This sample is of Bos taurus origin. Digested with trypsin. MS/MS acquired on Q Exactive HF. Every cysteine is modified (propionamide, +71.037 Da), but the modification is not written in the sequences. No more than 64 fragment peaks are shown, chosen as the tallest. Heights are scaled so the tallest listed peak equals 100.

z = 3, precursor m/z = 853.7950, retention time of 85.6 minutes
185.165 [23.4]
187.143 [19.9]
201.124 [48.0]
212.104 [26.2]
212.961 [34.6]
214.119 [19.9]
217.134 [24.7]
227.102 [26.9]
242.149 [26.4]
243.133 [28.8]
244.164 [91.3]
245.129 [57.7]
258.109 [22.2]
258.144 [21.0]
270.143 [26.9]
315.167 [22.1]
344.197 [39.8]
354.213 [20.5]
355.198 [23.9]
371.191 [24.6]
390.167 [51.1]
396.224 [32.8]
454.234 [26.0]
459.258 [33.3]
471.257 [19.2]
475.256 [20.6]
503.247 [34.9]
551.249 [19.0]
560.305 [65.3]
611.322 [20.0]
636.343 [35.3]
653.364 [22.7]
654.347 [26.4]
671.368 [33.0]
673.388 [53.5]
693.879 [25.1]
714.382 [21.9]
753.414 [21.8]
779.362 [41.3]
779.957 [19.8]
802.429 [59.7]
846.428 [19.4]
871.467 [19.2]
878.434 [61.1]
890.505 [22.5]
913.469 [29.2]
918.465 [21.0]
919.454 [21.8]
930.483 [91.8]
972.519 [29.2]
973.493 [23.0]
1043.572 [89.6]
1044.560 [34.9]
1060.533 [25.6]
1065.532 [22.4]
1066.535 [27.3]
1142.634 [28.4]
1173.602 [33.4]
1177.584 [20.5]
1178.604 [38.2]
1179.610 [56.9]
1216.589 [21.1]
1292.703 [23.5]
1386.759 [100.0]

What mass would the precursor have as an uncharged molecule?
A neutral mass of 2558.363 Da follows from (m/z − 1.00728) × 3.

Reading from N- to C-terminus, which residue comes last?
K, lysine.

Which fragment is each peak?
201.124,b2
217.134,int(PF-CO)
227.102,int(PE)
242.149,int(LQ)
243.133,int(EI)
244.164,y2
245.129,int(PF)
258.109,int(QE)
270.143,b3-H2O
344.197,int(PFV)
354.213,y3-H2O
355.198,y3-NH3
371.191,int(LQE)
390.167,int(PEY)
459.258,y4
503.247,int(LPEY)
560.305,y5
636.343,y11-H2O++
653.364,b7-H2O
654.347,b7-NH3
671.368,b7
673.388,y6
693.879,y12++
714.382,int(PFVLQE)
802.429,y7
913.469,y8-NH3
930.483,y8
1043.572,y9
1060.533,b10
1142.634,y10
1173.602,b11
1386.759,y12

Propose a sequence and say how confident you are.
SISVGNLPEYLPFVLQEITSQPK
Estimated confidence: very high, 99%
Other contenders: none in contention

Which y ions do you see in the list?
y2, y4, y5, y6, y7, y8, y9, y10 and y12.

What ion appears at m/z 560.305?
The peak at m/z 560.305 is y5: the last 5 residues (TSQPK), charge 1+.